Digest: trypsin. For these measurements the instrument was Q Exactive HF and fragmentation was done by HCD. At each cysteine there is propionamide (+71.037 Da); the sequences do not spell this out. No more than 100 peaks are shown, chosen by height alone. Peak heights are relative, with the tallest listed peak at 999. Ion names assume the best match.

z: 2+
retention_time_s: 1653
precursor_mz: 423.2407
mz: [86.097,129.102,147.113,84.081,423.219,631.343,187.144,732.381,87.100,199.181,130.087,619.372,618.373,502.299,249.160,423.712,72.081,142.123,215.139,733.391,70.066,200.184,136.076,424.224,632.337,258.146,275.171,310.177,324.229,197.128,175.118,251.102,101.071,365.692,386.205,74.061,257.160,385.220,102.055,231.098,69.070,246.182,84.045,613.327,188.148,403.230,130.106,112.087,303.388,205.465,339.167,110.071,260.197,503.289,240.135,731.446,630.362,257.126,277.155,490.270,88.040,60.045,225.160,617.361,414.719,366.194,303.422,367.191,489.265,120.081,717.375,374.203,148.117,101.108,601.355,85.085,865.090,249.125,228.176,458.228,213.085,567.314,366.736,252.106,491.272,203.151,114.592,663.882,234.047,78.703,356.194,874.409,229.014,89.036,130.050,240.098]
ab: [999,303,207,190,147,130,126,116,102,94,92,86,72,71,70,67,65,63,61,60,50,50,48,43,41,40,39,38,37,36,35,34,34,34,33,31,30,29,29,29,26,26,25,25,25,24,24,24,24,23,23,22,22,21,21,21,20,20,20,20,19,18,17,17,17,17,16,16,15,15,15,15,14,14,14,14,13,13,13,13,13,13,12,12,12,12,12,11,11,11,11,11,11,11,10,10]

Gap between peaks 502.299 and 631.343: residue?
The difference is 129.044, which corresponds to glutamate (E), residue mass 129.043.

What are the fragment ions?
y1 = 147.113; y2 = 275.171; y3 = 403.230; y4 = 502.299; y5 = 631.343; y6 = 732.381; b2 = 215.139; y1-18 = 129.102; y1-17 = 130.087; y2-18 = 257.160; y2-17 = 258.146; y3-18 = 385.220; y3-17 = 386.205; y5-18 = 613.327; b2-18 = 197.128; a2 = 187.144; int TE-18 = 213.085; int TE = 231.098; int QQ = 257.126; int VQQ = 356.194; int TEVQ = 458.228; V immonium = 72.081; T immonium = 74.061; E-18 immonium = 84.045; K-17 immonium = 84.081; L/I immonium = 86.097; Q immonium = 101.071; K immonium = 101.108; E immonium = 102.055; K-17 immonium M+1 = 85.085; L/I immonium M+1 = 87.100; y1-18 M+1 = 130.106; y1 M+1 = 148.117; a2 M+1 = 188.148; y6 M+1 = 733.391

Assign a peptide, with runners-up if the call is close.
1. ITEVQQK	99%

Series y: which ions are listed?
y1, y2, y3, y4, y5 and y6.

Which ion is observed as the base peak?
Assignment for m/z 86.097: L/I immonium, i.e. the immonium ion of leucine or isoleucine.